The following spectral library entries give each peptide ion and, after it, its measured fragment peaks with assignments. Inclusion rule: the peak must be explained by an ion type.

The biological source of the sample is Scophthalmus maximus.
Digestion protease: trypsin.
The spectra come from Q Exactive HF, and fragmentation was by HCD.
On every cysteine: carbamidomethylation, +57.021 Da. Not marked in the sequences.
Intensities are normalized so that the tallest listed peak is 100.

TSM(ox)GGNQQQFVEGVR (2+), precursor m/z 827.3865
161.092 6 a2
175.119 60 y1
189.086 6 b2
205.064 11 int. M(ox)G
274.188 11 y2
318.112 8 b3-18
331.209 85 y3
336.123 9 b3
376.129 9 int. M(ox)GGN
393.146 8 b4
442.239 6 y4-18
450.163 6 b5
460.252 95 y4
546.192 5 b6-18
547.182 8 b6-17
559.320 59 y5
564.210 13 b6
628.266 7 b7-64
659.825 5 y12^2
674.253 6 b7-18
675.238 10 b7-17
692.262 16 b7
706.389 86 y6
724.333 5 y13-18^2
724.835 15 y13-17^2
733.346 26 y13^2
756.327 6 b8-64
776.853 5 y14^2
795.390 20 p-64^2
803.303 9 b8-17
817.423 10 y7-17
818.383 13 p-18^2
818.874 22 p-17^2
820.319 10 b8
834.448 83 y7
931.348 7 b9-17
945.485 13 y8-17
948.373 8 b9
962.505 86 y8
1073.538 18 y9-17
1090.562 51 y9
1204.606 35 y10
1261.628 33 y11
1301.629 16 y12-17
1318.652 100 y12
Estimated probability: 0.99

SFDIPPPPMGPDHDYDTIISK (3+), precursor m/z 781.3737
110.071 3 imm. H
120.081 3 imm. F
129.102 3 y1-18
136.075 3 imm. Y
147.113 3 y1
167.118 3 int. PP-28
195.113 5 int. PP
201.123 12 int. IS
207.113 30 a2
234.145 10 y2
235.108 24 b2
263.102 4 int. FD
347.228 7 y3
350.134 100 b3
435.224 14 a4
463.217 5 b4
560.270 2 b5
561.363 5 y5
775.368 2 p-18^3
794.871 5 y14^2
795.371 5 y14^2 iso1
833.410 2 b8-18
834.394 3 y15-18^2
839.456 3 y7
843.396 42 y15^2
891.923 33 y16^2
931.445 3 y17-18^2
940.449 96 y17^2
1091.550 4 y9
1588.726 2 y14
1685.792 6 y15
Estimated probability: 0.99

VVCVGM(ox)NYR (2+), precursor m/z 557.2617
133.043 37 imm. C(cam)
136.076 22 imm. Y
171.149 100 a2
175.119 10 y1
199.144 36 b2
359.175 26 b3
458.193 22 y7^2
592.284 40 y5-64
599.266 6 y4
656.282 86 y5
691.350 21 y6-64
755.350 48 y6
851.384 79 y7-64
915.380 97 y7
1014.447 10 y8
Estimated probability: 0.99

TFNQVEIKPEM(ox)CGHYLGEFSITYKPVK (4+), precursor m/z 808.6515
120.081 25 imm. F
129.102 34 y1-18
130.087 6 y1-17
136.076 12 imm. Y
147.113 12 y1
221.128 100 a2
243.108 22 int. NQ
249.123 32 b2
343.234 27 y3
363.167 9 b3
368.224 7 y6^2
471.219 6 int. NQVE
471.330 7 y4
491.220 11 b4
590.294 8 b5
634.394 11 y5
735.440 35 y6
746.625 8 y25^4
746.873 11 y25^4 iso1
747.123 10 y25^4 iso2
758.029 9 y19^3
804.399 11 p-17^4
838.428 7 y21^3
848.526 9 y7
881.442 21 y22^3
914.461 24 y23^3
935.564 14 y8
957.153 12 y24^3
995.174 39 y25^3
1075.488 10 b18^2
1082.632 7 y9
1104.551 7 y19-64^2
1136.544 31 y19^2
1183.535 9 b20-18^2
1192.551 6 b20^2
1200.596 8 y20^2
1268.691 14 y11
1321.649 7 y22^2
1381.786 7 y12
Estimated probability: 0.99

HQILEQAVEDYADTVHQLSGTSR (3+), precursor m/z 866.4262
110.071 100 imm. H
136.076 47 imm. Y
175.120 17 y1
201.125 12 int. TV
249.098 28 b2-17
266.125 96 b2
361.199 22 b3-18
379.209 42 b3
420.222 13 y4
443.230 47 y8^2
460.256 15 b8^2
492.295 24 b4
507.255 28 y5
543.290 12 y10^2
620.338 37 y6
699.347 17 b12^2
717.853 23 y13^2
748.398 46 y7
749.392 34 b6
820.427 27 b7
839.888 18 y15^2
860.430 36 p-18^3
860.753 54 p-17^3
885.452 75 y8
889.417 22 y16^2
919.493 25 b8
924.945 17 y17^2
925.441 31 b16^2
980.464 13 b17-18^2
984.526 25 y9
989.467 25 b17^2
1048.560 21 b9
1053.500 34 y19^2
1085.553 17 y10
1110.048 50 y20^2
1163.572 25 b10
1166.574 68 y21^2
1200.600 26 y11
1222.095 14 y22-17^2
1271.629 21 y12
1397.660 19 b12
1434.673 13 y13
1549.722 14 y14
1678.786 16 y15
Estimated probability: 0.99